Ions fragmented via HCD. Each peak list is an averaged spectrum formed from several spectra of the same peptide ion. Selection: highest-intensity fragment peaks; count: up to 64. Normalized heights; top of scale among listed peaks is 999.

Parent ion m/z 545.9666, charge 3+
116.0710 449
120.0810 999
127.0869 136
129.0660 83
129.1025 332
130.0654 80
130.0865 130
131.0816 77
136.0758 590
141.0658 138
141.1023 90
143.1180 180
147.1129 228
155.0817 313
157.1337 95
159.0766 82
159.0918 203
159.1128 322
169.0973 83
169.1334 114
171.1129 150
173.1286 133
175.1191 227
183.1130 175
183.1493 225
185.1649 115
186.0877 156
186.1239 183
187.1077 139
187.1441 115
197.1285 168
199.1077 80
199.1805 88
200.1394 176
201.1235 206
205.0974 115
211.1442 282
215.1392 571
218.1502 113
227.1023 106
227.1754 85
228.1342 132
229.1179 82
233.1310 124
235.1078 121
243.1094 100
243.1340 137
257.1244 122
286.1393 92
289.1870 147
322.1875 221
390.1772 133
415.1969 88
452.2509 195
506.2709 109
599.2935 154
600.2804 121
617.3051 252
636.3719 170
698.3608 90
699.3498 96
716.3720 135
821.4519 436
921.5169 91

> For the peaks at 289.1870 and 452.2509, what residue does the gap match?
It works out to 163.0639, which fits tyrosine (Y) (residue mass 163.0633).

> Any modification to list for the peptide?
Modifications to report: none.

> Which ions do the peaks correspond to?
- 120.08: F immonium
- 136.08: Y immonium
- 821.45: y8+
- 129.10: y1-H2O+
- 617.31: b6+
- 147.11: y1+
- 201.12: y2-NH3+
- 452.25: y4+
- 200.14: a2+
- 636.37: y6+
- 599.29: b6-H2O+
- 289.19: y3+
- 716.37: b7+
- 390.18: int. FGGQ
- 228.13: b2+
- 130.09: y1-NH3+
- 257.12: int. GQA
- 600.28: b6-NH3+
- 218.15: y2+
- 243.11: int. GGQ
- 699.35: b7-NH3+
- 698.36: b7-H2O+
- 415.20: b4-NH3+

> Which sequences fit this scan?
QVFGGQVVGQALYAAK
How sure: 0.99
Runners-up: -

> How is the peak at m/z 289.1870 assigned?
m/z 289.1870 is due to y3+, that is, the last 3 residues (AAK), charge 1+.

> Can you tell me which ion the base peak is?
The ion at m/z 120.0810 is F immonium, corresponding to the immonium ion of phenylalanine.

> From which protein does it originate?
Acyl-CoA thioesterase 2 (tesB, P0AGG2), residues 33 to 48.

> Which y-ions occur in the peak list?
y1, y2, y3, y4, y6 and y8.